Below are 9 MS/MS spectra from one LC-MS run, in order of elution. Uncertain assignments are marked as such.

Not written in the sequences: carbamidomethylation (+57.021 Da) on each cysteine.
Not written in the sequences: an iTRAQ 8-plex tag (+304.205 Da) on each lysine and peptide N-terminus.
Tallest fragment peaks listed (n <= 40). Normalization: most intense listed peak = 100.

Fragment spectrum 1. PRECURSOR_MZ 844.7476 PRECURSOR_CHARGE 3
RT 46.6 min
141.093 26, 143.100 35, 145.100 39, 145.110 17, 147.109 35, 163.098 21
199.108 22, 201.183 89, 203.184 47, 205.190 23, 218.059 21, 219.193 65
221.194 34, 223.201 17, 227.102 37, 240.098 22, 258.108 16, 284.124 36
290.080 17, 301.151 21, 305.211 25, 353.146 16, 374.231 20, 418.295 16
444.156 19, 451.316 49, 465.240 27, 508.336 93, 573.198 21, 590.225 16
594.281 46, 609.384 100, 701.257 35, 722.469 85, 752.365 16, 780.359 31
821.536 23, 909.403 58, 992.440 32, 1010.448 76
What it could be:
#1 CEWETPEGCEQVLTGK selected as M+1 [98%]
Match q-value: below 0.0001
Protein: C4b-binding protein alpha chain (C4BPA, P04003)
Order taken from the database: P6-Q11
Peak identities: {"internal-TP": 199.108, "internal-GC": 218.059, "internal-PE": 227.102, "internal-EQ-H2O": 240.098, "internal-EQ": 258.108, "internal-PEG": 284.124, "internal-CE": 290.080, "tag ion": 305.211, "y1": 451.316, "b1": 465.240, "y2": 508.336, "internal-PEGCE": 573.198, "b2": 594.281, "y3": 609.384, "y4": 722.469, "a3": 752.365, "b3": 780.359, "y5": 821.536, "b4": 909.403, "b5-H2O": 992.440, "b5": 1010.448}

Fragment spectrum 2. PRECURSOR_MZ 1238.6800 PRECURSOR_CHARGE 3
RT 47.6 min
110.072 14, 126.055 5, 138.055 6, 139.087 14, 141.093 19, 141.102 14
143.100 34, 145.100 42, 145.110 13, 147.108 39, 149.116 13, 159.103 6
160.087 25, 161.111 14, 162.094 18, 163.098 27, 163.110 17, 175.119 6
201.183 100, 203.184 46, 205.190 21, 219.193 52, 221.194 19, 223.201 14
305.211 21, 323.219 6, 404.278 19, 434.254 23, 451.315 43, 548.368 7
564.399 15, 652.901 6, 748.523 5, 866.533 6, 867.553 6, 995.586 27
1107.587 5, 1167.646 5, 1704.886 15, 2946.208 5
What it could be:
#1 EKEPIVGSTDYGKDEDSAEALLK selected as M+3 [90%]
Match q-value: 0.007
Protein: Spectrin alpha chain, non-erythrocytic 1 (SPTAN1, Q13813)
Order taken from the database: K2-E3, P4-V6, G7-E19, A20-L21
Peak identities: {"tag ion": 305.211, "b1": 434.254, "y1": 451.315, "y2": 564.399, "b6^2": 652.901, "y4": 748.523, "b3": 995.586}

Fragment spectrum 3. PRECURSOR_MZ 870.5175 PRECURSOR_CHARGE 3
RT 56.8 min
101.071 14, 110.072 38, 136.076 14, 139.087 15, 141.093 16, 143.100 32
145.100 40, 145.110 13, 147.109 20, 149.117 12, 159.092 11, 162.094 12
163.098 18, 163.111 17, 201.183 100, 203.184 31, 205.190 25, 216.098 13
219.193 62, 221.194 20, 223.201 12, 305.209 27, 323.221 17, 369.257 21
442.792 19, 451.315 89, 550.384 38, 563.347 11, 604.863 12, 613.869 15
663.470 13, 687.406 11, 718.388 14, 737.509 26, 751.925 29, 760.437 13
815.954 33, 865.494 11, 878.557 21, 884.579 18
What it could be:
#1 KFPSGTFEQVSQLVK selected as M+2 [99%]
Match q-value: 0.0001
Protein: Vitamin D-binding protein (GC, P02774)
Order taken from the database: P3-G5, S11-Q12
Peak identities: {"immonium Q": 101.071, "b1^2": 369.257, "b2^2": 442.792, "y1": 451.315, "y2": 550.384, "b5^2": 563.347, "b6-H2O^2": 604.863, "b6^2": 613.869, "y3": 663.470, "b7^2": 687.406, "b1": 737.509, "b8^2": 751.925, "b9^2": 815.954, "b10^2": 865.494, "y5": 878.557, "b2": 884.579}

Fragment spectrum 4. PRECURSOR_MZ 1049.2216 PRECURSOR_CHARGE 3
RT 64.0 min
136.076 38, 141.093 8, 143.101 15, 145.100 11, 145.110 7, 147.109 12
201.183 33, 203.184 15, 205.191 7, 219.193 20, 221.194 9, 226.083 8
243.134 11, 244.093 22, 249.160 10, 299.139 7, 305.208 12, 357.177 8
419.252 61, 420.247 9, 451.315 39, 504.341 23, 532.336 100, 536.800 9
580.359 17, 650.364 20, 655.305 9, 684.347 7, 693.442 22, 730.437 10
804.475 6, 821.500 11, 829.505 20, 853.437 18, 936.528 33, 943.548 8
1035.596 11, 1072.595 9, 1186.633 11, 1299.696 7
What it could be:
#1 NIPTVNENLENYYLEVN[+0.9840]QLEK [98%]
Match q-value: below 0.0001
Protein: Lumican (LUM, P51884)
Order taken from the database: P3-T4, L9-E15
Peak identities: {"immonium Y": 136.076, "internal-NE-H2O": 226.083, "internal-LE": 243.134, "internal-NE": 244.093, "internal-ENL": 357.177, "b1": 419.252, "y1": 451.315, "a2": 504.341, "b2": 532.336, "y2": 580.359, "internal-PTVNEN": 655.305, "y3": 693.442, "b4": 730.437, "y4-NH3": 804.475, "y4": 821.500, "b5": 829.505, "y5": 936.528, "b6": 943.548, "y6": 1035.596, "b7": 1072.595, "b8": 1186.633}

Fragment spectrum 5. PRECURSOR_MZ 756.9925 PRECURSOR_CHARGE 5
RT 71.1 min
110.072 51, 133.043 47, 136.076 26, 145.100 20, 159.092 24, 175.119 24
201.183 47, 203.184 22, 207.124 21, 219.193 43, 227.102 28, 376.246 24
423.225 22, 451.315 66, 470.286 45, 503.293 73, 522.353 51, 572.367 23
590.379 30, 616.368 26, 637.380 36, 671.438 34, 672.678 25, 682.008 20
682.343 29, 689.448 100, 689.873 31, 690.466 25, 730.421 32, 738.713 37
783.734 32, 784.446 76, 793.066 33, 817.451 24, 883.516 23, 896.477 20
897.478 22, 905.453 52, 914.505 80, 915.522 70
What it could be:
#1 SKDYEFMWNPHLGYILTCPSNLGTGLR selected as M+3 [90%]
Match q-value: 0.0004
Protein: Creatine kinase B-type (CKB, P12277)
Order taken from the database: S1-D3, Y4-F6, M7-N9, P10-H11, L12-G13, I15-C18, G23-L26
Peak identities: {"immonium H": 110.072, "immonium C(cam)": 133.043, "immonium Y": 136.076, "immonium W": 159.092, "y1": 175.119, "b3^2": 470.286, "y5": 503.293, "y6": 616.368, "b11^3": 682.008, "b11^3 13C": 682.343, "b6^2": 689.873, "y7": 730.421, "b13^3": 738.713, "b14^3": 793.066, "y8": 817.451, "y9-NH3": 897.478, "b9^2": 905.453, "y9": 914.505}

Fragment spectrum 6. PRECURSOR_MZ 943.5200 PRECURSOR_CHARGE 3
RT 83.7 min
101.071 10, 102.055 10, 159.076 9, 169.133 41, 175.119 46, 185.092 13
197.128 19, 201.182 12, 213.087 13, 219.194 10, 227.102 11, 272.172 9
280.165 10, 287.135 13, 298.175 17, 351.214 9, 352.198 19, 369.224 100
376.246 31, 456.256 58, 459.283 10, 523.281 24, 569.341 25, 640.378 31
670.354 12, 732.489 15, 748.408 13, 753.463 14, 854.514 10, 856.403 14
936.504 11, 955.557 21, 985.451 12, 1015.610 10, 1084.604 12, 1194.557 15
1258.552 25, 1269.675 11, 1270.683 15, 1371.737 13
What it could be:
#1 VGPVSAVGVTAPEEESPDAPLAK [60%]
#2 FQSVFTVTRQTHQPPAPNSLIR [10%]
#3 something unlisted [30%]
Peak identities (top candidate): {"immonium E": 102.055, "y4": 732.489, "y7": 1015.610}

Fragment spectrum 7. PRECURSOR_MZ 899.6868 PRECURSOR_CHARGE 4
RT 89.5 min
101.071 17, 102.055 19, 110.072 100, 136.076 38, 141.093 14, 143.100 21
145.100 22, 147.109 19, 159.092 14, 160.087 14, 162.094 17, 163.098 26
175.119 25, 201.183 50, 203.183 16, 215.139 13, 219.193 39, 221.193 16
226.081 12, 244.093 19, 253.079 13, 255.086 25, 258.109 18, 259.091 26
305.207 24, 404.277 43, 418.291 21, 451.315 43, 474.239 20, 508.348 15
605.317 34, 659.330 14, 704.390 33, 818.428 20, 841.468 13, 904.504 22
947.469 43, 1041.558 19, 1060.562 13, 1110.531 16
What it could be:
#1 DLYLASVFHATAFELDTDGNPFDQDIYGR selected as M+1 [35%]
#2 PRSGAGPRPPPPPPSLTDSSSEVSDCASEEAR selected as M+1 [15%]
#3 something unlisted [50%]
Peak identities (top candidate): {"immonium Q": 101.071, "immonium E": 102.055, "immonium H": 110.072, "immonium Y": 136.076, "y1": 175.119, "y9": 1110.531}

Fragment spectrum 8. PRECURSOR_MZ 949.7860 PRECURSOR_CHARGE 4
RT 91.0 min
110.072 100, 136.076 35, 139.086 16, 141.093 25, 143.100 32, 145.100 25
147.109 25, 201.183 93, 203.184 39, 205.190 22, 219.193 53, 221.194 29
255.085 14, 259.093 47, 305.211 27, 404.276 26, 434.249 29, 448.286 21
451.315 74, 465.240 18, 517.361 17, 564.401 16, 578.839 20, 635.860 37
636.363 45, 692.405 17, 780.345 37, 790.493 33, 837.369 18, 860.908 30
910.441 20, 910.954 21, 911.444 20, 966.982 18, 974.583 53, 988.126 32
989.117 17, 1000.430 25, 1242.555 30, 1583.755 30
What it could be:
#1 ECAN[+0.9840]GYLELLDHVLLTLQKPSPELK selected as M+2 [90%]
Protein: Talin-1 (TLN1, Q9Y490)
Order taken from the database: C2-N4, L7-E8, L9-D11, L15-K19, P20-S21, P22-E23
Peak identities: {"immonium H": 110.072, "immonium Y": 136.076, "tag ion": 305.211, "b1": 434.249, "y1": 451.315, "internal-LDHV": 465.240, "y2": 564.401, "b4": 780.345, "y4": 790.493, "b5": 837.369, "b12^2": 860.908, "b13^2": 910.441, "b14^2": 966.982, "y6": 974.583, "y12^2": 988.126, "b6": 1000.430, "b8": 1242.555, "b11": 1583.755}

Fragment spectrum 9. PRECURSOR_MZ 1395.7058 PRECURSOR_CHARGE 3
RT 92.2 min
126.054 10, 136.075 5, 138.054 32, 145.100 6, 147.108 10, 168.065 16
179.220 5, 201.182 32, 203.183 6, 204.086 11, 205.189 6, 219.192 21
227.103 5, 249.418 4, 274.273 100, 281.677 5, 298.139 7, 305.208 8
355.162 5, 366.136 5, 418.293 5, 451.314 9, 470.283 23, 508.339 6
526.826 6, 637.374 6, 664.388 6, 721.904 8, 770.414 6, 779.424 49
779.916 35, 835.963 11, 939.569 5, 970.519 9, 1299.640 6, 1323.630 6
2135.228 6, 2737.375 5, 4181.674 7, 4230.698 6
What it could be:
#1 KSDLFQDDLYPDTAGPEAALEAEEWFEGK selected as M+1 [90%]
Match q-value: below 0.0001
Protein: Coronin-1C (CORO1C, Q9ULV4)
Order taken from the database: K1-D3, F5-Q6, Y10-E21, A22-E24, W25-F26
Peak identities: {"immonium Y": 136.075, "internal-PEA": 298.139, "tag ion": 305.208, "y1": 451.314, "b3^2": 470.283, "y2": 508.339, "b4^2": 526.826, "y3": 637.374, "b6^2": 664.388, "b7^2": 721.904, "b8-H2O^2": 770.414, "b8^2": 779.424, "b9^2": 835.963, "b3": 939.569, "y5": 970.519, "y8": 1299.640}

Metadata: Origin (species): Homo sapiens. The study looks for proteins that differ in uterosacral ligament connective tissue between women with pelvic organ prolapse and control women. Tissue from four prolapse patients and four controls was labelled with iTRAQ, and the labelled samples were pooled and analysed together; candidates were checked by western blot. Recorded for this sample: material: uterosacral ligament connective tissue. The digestion used trypsin. The spectra were recorded on Q Exactive.